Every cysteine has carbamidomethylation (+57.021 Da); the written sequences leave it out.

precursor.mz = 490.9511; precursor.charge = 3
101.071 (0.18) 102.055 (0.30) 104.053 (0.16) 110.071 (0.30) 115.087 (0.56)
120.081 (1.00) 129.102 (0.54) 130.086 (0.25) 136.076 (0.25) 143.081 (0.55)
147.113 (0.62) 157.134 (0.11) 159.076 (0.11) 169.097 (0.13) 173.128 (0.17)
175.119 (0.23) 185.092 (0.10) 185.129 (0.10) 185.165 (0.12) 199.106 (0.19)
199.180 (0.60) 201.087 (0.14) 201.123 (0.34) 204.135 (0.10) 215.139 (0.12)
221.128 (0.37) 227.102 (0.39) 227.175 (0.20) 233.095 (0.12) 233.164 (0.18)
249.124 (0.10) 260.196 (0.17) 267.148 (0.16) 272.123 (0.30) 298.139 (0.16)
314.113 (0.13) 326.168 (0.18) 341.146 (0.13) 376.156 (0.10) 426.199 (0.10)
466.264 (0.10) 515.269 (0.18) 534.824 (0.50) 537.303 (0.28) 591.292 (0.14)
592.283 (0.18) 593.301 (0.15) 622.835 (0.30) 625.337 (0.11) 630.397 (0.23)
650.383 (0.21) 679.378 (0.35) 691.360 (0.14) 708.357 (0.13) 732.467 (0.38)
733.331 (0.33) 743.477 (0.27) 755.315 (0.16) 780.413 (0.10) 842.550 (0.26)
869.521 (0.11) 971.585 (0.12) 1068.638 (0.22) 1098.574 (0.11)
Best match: LLM(+15.99)EVHPIYVLK - 0.99
Error: -0.1 ppm
Matched intensity: 31%
Cleavages seen: 6 of 11
Neutral mass: 1469.831 Da
Order not fixed by the main ion series: M3-V5, P7-V10
Interpreted peaks:
101.071 (0.18)[n/a] 102.055 (0.30)[imm. E] 104.053 (0.16)[imm. M] 110.071 (0.30)[imm. H] 115.087 (0.56)[n/a]
120.081 (1.00)[n/a] 129.102 (0.54)[y(1)-H2O] 130.086 (0.25)[y(1)-NH3] 136.076 (0.25)[imm. Y] 143.081 (0.55)[n/a]
147.113 (0.62)[y(1)] 157.134 (0.11)[n/a] 159.076 (0.11)[n/a] 169.097 (0.13)[n/a] 173.128 (0.17)[n/a]
175.119 (0.23)[n/a] 185.092 (0.10)[n/a] 185.129 (0.10)[n/a] 185.165 (0.12)[n/a] 199.106 (0.19)[n/a]
199.180 (0.60)[a(2)] 201.087 (0.14)[n/a] 201.123 (0.34)[n/a] 204.135 (0.10)[n/a] 215.139 (0.12)[n/a]
221.128 (0.37)[n/a] 227.102 (0.39)[n/a] 227.175 (0.20)[b(2)] 233.095 (0.12)[n/a] 233.164 (0.18)[n/a]
249.124 (0.10)[n/a] 260.196 (0.17)[y(2)] 267.148 (0.16)[n/a] 272.123 (0.30)[n/a] 298.139 (0.16)[n/a]
314.113 (0.13)[n/a] 326.168 (0.18)[n/a] 341.146 (0.13)[n/a] 376.156 (0.10)[n/a] 426.199 (0.10)[n/a]
466.264 (0.10)[b(8)-H2O²⁺] 515.269 (0.18)[n/a] 534.824 (0.50)[n/a] 537.303 (0.28)[n/a] 591.292 (0.14)[n/a]
592.283 (0.18)[n/a] 593.301 (0.15)[n/a] 622.835 (0.30)[y(10)²⁺] 625.337 (0.11)[n/a] 630.397 (0.23)[n/a]
650.383 (0.21)[n/a] 679.378 (0.35)[y(11)²⁺] 691.360 (0.14)[n/a] 708.357 (0.13)[n/a] 732.467 (0.38)[y(6)]
733.331 (0.33)[n/a] 743.477 (0.27)[n/a] 755.315 (0.16)[n/a] 780.413 (0.10)[n/a] 842.550 (0.26)[n/a]
869.521 (0.11)[y(7)] 971.585 (0.12)[n/a] 1068.638 (0.22)[n/a] 1098.574 (0.11)[n/a]
Apparently also in the isolation window: AAEMPEVIDVIKR (3+), giving b(2) 143.08, y(1) 175.12, b(3) 272.12, y(6) 743.48, y(8) 971.59, y(9) 1068.64

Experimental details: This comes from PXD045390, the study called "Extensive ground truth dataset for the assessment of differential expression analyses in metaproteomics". The protein sample was treated with trypsin for digestion. The spectra come from Orbitrap Exploris 480, and fragmentation was by HCD.